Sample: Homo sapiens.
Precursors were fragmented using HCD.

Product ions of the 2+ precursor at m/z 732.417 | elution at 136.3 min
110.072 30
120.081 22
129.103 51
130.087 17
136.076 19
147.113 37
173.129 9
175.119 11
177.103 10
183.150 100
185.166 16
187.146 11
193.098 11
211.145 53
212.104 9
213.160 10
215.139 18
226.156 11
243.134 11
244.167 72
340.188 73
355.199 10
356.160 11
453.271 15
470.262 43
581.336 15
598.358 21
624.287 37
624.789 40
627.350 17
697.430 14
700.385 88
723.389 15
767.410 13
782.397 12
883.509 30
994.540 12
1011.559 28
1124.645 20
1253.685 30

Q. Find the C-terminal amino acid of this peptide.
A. It is lysine (K).

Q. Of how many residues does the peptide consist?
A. Its length is 12 residues.

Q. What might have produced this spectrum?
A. PIEIQWVKPEPK, 99%

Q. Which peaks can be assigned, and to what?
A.
m/z 147.11: y(1)
m/z 244.17: y(2)
m/z 470.26: y(4)
m/z 598.36: y(5)
m/z 697.43: y(6)
m/z 883.51: y(7)
m/z 1011.56: y(8)
m/z 1124.65: y(9)
m/z 1253.69: y(10)
m/z 627.35: y(10)++
m/z 211.15: b(2)
m/z 340.19: b(3)
m/z 453.27: b(4)
m/z 581.34: b(5)
m/z 767.41: b(6)
m/z 129.10: y(1)-H2O
m/z 130.09: y(1)-NH3
m/z 226.16: y(2)-H2O
m/z 355.20: y(3)-H2O
m/z 994.54: y(8)-NH3
m/z 183.15: a(2)
m/z 215.14: int IE-CO
m/z 243.13: int IE